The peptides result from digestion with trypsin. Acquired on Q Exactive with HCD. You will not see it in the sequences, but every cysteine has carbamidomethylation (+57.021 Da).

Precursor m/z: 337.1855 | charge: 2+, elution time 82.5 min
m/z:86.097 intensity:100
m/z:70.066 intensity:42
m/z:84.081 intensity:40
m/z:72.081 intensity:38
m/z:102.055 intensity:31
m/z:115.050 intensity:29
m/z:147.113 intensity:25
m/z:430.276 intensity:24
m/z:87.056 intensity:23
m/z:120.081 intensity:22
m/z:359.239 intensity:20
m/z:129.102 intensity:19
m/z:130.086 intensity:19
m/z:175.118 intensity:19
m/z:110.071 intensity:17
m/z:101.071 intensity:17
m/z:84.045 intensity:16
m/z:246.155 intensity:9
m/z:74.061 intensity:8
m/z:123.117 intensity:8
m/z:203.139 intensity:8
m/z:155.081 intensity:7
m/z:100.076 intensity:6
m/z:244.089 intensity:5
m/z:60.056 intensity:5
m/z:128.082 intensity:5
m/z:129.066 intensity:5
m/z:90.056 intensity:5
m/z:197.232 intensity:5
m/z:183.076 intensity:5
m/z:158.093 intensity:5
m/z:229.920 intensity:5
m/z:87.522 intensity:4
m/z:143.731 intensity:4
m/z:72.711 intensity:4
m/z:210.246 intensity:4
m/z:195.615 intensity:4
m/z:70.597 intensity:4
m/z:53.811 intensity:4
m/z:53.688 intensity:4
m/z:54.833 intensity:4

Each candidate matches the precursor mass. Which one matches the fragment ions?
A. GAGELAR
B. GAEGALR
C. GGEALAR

C fits best. b and y ions that find a matching peak: 4 for A, 3 for B and 6 for C.

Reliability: fairly high
Annotated peaks:
175.118 → y1
246.155 → y2
359.239 → y3
430.276 → y4
115.050 → b2
244.089 → b3
158.093 → y1-NH3
87.056 → a2
84.045 → imm E-H2O
86.097 → imm L/I
102.055 → imm E